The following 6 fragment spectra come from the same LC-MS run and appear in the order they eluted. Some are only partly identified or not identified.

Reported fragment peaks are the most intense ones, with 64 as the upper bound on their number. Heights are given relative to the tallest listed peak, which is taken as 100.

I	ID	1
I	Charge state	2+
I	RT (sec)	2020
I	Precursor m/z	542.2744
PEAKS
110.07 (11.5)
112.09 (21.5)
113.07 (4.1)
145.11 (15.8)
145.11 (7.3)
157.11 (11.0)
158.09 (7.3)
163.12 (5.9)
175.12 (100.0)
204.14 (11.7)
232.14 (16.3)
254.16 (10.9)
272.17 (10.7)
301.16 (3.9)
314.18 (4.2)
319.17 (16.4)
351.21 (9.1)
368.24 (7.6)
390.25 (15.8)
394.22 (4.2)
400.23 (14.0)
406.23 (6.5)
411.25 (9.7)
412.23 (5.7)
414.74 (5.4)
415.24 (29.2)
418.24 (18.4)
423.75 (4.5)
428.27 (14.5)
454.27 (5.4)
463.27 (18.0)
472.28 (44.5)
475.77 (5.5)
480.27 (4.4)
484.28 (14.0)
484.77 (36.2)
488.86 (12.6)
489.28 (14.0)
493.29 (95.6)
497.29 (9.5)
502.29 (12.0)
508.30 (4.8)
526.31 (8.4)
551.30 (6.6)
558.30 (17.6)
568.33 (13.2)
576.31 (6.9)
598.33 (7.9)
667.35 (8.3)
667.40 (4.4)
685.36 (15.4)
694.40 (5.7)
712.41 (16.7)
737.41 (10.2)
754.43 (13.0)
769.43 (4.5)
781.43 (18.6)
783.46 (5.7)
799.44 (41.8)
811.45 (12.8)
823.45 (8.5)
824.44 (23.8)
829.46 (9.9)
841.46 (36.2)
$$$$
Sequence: (itraq4)-SSVAS(ph)PRR [very high, 99%]
Modified residues: an iTRAQ 4-plex tag on the N-terminus and phosphorylation on S5 | Formula: C38[13C]3H75N15[15N]O16P | Residues the ladder does not order: P6-R7
Ion assignments:
y1	175.12
y3	428.27
b1	232.14
b2	319.17
b3	418.24
b4	489.28
y1-H2O	157.11
y1-NH3	158.09
y3-NH3	411.25
y4-H3PO4	497.29
y5-H3PO4	568.33
y6-H3PO4	667.40
y7-H3PO4	754.43
b2-H2O	301.16
b3-H2O	400.23
b5-H3PO4	558.30
b7-H3PO4	811.45
b7-H3PO4++	406.23
a1	204.14
a3	390.25
precursor-H3PO4++	493.29
int. PR	254.16
immonium R-NH3	112.09
tag ion	145.11

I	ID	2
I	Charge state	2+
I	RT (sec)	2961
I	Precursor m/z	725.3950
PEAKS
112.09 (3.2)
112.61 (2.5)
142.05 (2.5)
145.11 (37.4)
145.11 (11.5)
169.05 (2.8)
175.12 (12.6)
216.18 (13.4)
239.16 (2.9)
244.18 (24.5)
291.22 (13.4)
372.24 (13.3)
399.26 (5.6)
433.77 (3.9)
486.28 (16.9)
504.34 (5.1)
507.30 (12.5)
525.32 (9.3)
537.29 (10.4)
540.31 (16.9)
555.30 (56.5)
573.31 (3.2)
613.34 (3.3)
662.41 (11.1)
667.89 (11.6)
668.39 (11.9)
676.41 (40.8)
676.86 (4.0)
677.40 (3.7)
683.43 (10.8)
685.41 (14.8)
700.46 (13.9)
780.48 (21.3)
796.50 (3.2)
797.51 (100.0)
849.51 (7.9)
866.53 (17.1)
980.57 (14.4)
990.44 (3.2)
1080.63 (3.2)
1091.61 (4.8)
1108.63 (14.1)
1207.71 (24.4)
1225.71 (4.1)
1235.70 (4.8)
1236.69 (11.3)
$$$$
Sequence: (itraq4)-VQNS(ph)PPVGRK(itraq4) [very high, 99%]
Modified residues: an iTRAQ 4-plex tag on the N-terminus, phosphorylation on S4 and an iTRAQ 4-plex tag on K10 | Formula: C54[13C]6H105N18[15N]2O19P | Residues the ladder does not order: P6-V7, G8-R9
Ion assignments:
y1	291.22
y3	504.34
y5	700.46
y6	797.51
y6++	399.26
b1	244.18
b2	372.24
b3	486.28
y5-NH3	683.43
y6-NH3	780.48
y7-H3PO4	866.53
y7-H3PO4++	433.77
y8-H3PO4	980.57
y9-H3PO4	1108.63
b4-H3PO4	555.30
a1	216.18
precursor-H3PO4++	676.41
int. PPVGR	507.30
immonium R-NH3	112.09
tag ion	145.11

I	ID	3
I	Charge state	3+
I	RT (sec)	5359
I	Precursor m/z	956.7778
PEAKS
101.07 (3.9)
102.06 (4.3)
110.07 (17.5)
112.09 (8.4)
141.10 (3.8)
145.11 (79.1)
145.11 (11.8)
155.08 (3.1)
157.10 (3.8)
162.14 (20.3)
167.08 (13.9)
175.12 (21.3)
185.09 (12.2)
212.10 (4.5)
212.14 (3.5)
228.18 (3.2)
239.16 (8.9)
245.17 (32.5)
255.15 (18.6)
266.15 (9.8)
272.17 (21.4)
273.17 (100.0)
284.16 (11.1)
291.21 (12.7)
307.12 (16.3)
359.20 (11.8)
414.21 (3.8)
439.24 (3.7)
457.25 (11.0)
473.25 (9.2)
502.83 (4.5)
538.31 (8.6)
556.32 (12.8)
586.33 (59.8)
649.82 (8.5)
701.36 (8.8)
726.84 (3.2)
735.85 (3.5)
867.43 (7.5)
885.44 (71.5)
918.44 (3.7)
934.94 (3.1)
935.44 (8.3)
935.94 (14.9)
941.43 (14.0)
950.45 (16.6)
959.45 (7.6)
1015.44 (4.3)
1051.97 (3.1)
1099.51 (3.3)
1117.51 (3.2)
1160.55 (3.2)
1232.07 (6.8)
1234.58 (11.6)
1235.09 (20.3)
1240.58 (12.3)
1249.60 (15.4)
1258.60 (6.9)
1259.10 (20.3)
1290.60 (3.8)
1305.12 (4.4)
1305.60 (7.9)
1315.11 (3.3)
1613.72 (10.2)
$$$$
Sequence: (itraq4)-QPSVISDASAAEGDRSST(ph)PSDINSPR [low, 50%]; alternatively (itraq4)-QPSVIS(ph)DASAAEGDRSSTPSDINSPR [very low, 25%]; alternatively (itraq4)-QPSVISDASAAEGDRS(ph)STPSDINSPR [very low, 10%]; alternatively (itraq4)-QPSVISDASAAEGDRSS(ph)TPSDINSPR [very low, 10%]
The site of the modification is ambiguous.
Ion assignments (first sequence):
y1	175.12
y2	272.17
y3	359.20
y4	473.25
y5	586.33
y6	701.36
y8	885.44
b1	273.17
b3	457.25
b4	556.32
y2-NH3	255.15
y8-H2O	867.43
y12-H3PO4++	649.82
y14-H3PO4++	735.85
y19-H3PO4++	950.45
y25-H3PO4++	1249.60
b3-H2O	439.24
b4-H2O	538.31
a1	245.17
int. PS-CO	157.10
int. PS-H2O	167.08
int. PS	185.09
int. PSV-H2O	266.15
int. PSV	284.16
immonium Q	101.07
immonium E	102.06
immonium R-NH3	112.09
tag ion	145.11

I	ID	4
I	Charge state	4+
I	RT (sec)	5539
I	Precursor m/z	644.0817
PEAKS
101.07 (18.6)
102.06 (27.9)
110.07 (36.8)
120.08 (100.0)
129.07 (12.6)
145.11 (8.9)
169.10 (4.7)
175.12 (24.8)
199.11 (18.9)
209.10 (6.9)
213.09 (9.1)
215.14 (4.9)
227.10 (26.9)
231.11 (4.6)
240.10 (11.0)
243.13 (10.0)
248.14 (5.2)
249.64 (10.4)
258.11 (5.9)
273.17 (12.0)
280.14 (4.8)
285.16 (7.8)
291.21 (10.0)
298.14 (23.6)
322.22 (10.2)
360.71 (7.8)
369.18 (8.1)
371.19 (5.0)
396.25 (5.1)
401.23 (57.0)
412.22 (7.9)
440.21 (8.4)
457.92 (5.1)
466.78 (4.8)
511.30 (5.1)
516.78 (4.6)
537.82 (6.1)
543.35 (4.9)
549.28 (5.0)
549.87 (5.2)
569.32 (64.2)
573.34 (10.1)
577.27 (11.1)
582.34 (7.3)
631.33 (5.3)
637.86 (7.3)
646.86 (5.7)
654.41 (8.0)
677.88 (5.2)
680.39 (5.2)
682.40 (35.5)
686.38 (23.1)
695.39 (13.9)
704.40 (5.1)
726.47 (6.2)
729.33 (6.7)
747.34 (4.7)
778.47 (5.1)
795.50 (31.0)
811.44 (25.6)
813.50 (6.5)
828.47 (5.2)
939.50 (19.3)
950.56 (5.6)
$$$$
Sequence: (itraq4)-QQPALEQFPEAAAHST(ph)PVK(itraq4)R [high, 90%]; alternatively (itraq4)-QQPALEQFPEAAAHS(ph)TPVK(itraq4)R [very low, 5%]
The site of the modification is ambiguous.
Modified residues: an iTRAQ 4-plex tag on the N-terminus, phosphorylation on T16 and an iTRAQ 4-plex tag on K19 | Formula: C105[13C]6H178N31[15N]2O35P | Residues the ladder does not order: P3-A4, F8-E10, A11-T16, P17-K19
Ion assignments (first sequence):
y1	175.12
y4++	322.22
y10++	631.33
b1	273.17
b2	401.23
b4	569.32
b5	682.40
b6	811.44
b7	939.50
y5-H3PO4	726.47
y6-H3PO4	813.50
y7-H3PO4	950.56
y8-H3PO4++	511.30
y10-H3PO4++	582.34
y11-H3PO4++	646.86
y12-H3PO4++	695.39
a5	654.41
int. PA	169.10
int. PE-CO	199.11
int. AH	209.10
int. LE-CO	215.14
int. PE	227.10
int. EQ-H2O	240.10
int. LE	243.13
int. EQ	258.11
int. AAH	280.14
int. PEA	298.14
int. PEAA	369.18
int. LEQ	371.19
int. PEAAA	440.21
int. PEAAAH	577.27
immonium Q	101.07
immonium E	102.06
immonium H	110.07
immonium F	120.08
tag ion	145.11

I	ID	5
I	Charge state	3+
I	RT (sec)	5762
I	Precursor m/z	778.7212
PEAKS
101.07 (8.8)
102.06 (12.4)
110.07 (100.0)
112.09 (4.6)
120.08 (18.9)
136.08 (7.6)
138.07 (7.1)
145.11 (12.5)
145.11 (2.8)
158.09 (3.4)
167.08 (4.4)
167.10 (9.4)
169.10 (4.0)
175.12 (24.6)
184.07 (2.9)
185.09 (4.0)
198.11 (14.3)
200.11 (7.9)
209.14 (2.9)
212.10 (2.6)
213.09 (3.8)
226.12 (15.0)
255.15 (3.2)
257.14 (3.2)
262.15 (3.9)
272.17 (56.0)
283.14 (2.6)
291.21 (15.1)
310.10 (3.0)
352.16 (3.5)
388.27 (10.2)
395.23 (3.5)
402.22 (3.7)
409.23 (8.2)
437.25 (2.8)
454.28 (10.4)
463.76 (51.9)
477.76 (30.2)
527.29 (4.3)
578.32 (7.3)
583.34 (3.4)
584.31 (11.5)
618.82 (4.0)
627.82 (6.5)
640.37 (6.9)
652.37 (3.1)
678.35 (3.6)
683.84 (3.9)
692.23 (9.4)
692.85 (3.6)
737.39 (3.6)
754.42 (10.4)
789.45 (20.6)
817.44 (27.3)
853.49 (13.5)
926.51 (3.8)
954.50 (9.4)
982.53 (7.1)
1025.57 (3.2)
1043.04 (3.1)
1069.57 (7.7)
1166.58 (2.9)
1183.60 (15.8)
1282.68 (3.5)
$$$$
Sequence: (itraq4)-RPGQSFHVNSEVNSVLS(ph)PR [very high, 98%]
Modified residues: an iTRAQ 4-plex tag on the N-terminus and phosphorylation on S17 | Formula: C94[13C]3H157N31[15N]O33P | Residues the ladder does not order: R1-Q4, S5-F6, E11-S17
Ion assignments:
y1	175.12
y2	272.17
b4	583.34
b6	817.44
b6++	409.23
b7	954.50
b7++	477.76
b8++	527.29
b9++	584.31
b10++	627.82
y1-NH3	158.09
y2-NH3	255.15
y4-H3PO4	454.28
y6-H3PO4	640.37
y7-H3PO4	754.42
y8-H3PO4	853.49
y9-H3PO4	982.53
y10-H3PO4	1069.57
y11-H3PO4	1183.60
y12-H3PO4	1282.68
b5-H2O	652.37
b10-H2O++	618.82
a6	789.45
a7	926.51
int. PGQ	283.14
immonium Q	101.07
immonium E	102.06
immonium H	110.07
immonium R-NH3	112.09
immonium F	120.08
tag ion	145.11

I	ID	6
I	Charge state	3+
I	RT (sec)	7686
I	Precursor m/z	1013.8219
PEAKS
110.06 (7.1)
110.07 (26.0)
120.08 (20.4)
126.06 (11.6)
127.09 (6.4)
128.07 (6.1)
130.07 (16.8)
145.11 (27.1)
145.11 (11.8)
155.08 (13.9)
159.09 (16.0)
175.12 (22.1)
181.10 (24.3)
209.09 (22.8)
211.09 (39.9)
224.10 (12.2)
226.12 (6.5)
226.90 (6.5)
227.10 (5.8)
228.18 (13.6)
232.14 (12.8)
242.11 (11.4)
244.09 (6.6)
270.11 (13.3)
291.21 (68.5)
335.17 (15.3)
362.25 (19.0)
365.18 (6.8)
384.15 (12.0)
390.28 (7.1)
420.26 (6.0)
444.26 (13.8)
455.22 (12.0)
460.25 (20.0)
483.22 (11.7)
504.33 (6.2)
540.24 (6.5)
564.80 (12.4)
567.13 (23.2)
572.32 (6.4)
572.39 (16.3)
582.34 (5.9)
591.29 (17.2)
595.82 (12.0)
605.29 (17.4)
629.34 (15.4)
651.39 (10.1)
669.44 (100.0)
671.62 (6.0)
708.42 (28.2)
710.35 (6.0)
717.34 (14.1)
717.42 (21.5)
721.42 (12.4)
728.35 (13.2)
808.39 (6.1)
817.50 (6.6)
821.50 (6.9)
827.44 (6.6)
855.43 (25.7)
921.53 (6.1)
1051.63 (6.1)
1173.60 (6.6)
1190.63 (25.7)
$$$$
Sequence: (itraq4)-LGEQGPEPGPT(ph)PPQT(ph)PTPPSTPPLAK(itraq4) [low, 40%]; alternatively (itraq4)-LGEQGPEPGPT(ph)PPQTPT(ph)PPSTPPLAK(itraq4) [very low, 25%]; alternatively (itraq4)-LGEQGPEPGPTPPQT(ph)PT(ph)PPSTPPLAK(itraq4) [very low, 20%]
The site of the modification is ambiguous.
Ion assignments (first sequence):
y1	291.21
y2	362.25
y4	572.39
y5	669.44
y9	1051.63
b3	444.26
b4	572.32
b5	629.34
b7	855.43
y7-H2O++	420.26
a7	827.44
tag ion	145.11

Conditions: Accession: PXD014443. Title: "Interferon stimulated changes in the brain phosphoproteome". Sample species: Mus musculus. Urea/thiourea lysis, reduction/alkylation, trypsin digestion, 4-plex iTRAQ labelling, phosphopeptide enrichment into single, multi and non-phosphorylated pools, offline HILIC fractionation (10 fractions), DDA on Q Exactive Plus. Experimental condition: material: primary astrocytes; extract: singly phosphorylated peptides; fraction: 2. The protein sample was treated with trypsin for digestion.